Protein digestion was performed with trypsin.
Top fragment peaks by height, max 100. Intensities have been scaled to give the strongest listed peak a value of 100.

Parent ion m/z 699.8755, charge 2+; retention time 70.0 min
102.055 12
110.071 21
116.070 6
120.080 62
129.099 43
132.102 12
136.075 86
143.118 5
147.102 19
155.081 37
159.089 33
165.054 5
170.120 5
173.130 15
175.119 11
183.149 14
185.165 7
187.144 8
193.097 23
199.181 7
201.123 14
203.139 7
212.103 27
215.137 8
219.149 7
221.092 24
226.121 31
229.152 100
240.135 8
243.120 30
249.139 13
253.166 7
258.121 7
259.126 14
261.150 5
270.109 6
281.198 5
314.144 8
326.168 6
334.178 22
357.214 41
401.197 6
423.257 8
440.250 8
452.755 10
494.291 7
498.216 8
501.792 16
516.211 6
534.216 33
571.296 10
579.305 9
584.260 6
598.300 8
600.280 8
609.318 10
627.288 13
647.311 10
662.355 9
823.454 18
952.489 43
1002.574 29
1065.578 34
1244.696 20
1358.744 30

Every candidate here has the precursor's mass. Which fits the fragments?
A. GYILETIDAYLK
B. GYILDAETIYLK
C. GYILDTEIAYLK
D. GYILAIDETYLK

Which one? A, GYILETIDAYLK. b and y ions matched: 8 for A, 5 for B, 6 for C and 5 for D.

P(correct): 0.90
Assigned peaks: 423.257 [y3+]; 494.291 [y4+]; 609.318 [y5+]; 823.454 [y7+]; 952.489 [y8+]; 1065.578 [y9+]; 221.092 [b2+]; 334.178 [b3+]; 662.355 [y11-H2O++]; 193.097 [a2+]; 401.197 [internal TIDA]; 102.055 [imm(E)]; 136.075 [imm(Y)]